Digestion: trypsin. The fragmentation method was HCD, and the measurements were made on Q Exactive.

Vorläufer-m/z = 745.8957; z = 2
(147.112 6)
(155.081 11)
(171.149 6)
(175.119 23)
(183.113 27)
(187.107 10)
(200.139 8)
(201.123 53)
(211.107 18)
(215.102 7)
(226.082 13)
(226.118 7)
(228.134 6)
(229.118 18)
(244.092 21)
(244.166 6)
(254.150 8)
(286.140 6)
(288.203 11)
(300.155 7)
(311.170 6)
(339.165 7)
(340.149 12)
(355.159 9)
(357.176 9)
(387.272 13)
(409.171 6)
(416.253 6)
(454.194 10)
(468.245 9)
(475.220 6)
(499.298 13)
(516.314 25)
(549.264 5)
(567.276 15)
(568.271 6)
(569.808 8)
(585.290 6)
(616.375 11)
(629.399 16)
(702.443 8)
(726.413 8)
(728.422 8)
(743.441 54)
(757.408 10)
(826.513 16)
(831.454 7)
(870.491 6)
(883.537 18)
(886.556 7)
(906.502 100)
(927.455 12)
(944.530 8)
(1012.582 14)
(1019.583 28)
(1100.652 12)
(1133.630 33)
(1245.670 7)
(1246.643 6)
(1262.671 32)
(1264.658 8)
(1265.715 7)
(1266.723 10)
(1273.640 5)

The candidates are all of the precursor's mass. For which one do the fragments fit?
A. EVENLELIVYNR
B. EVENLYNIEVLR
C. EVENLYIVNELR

Answer B: EVENLYNIEVLR.

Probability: 0.99
Annotated peaks: {"175.119": "y1", "200.139": "internal-NL-CO", "201.123": "a2", "211.107": "b2-H2O", "226.082": "internal-EN-H2O", "228.134": "internal-NL", "229.118": "b2", "244.092": "internal-EN", "288.203": "y2", "339.165": "internal-ENL-H2O", "340.149": "b3-H2O", "357.176": "internal-ENL", "387.272": "y3", "454.194": "b4-H2O", "516.314": "y4", "567.276": "b5-H2O", "585.290": "b5", "629.399": "y5", "726.413": "y6-NH3", "743.441": "y6", "906.502": "y7", "1019.583": "y8", "1133.630": "y9", "1262.671": "y10"}